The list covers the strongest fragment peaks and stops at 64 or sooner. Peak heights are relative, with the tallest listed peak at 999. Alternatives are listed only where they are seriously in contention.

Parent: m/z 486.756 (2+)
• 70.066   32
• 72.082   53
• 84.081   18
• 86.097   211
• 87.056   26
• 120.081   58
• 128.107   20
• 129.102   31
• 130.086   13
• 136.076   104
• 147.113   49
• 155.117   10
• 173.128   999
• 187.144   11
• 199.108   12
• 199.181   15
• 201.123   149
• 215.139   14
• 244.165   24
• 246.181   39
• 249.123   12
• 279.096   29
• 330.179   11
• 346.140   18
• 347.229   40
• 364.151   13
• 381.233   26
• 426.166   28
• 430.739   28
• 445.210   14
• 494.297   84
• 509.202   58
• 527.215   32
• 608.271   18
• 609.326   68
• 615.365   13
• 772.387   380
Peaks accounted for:
| m/z | ion |
|---|---|
| 72.082 | imm V |
| 84.081 | imm K-17 |
| 86.097 | imm L/I |
| 120.081 | imm F |
| 129.102 | y1-18 |
| 130.086 | y1-17 |
| 136.076 | imm Y |
| 147.113 | y1 |
| 173.128 | a2 |
| 201.123 | b2 |
| 246.181 | y2 |
| 249.123 | int. FT |
| 279.096 | int. YD |
| 346.140 | int. DFT-18 |
| 347.229 | y3 |
| 364.151 | int. DFT |
| 426.166 | int. YDF |
| 494.297 | y4 |
| 527.215 | int. YDFT |
| 608.271 | b5-18 |
| 609.326 | y5 |
| 772.387 | y6 |
Peptide: SIYDFTVK
Estimated confidence: 0.95
Calculated monoisotopic mass: 971.4964 Da
Share of listed intensity explained: 89%
Bonds covered: 6 of 7
Observed mass: 971.497 Da
Order taken from the database: S1-I2

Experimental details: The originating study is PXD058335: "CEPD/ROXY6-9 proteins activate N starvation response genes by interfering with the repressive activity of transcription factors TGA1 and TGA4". Sample organism: Arabidopsis thaliana. Conditions of this sample: strain: Col-0; material: root; treatment: biotin 150 µM, 1 h; extract: streptavidin pull-down of biotinylated proteins. Digestion protease: trypsin. For these measurements the instrument was Q Exactive HF. Fragment m/z values are singly charged equivalents where a charge could be assigned, and as recorded otherwise.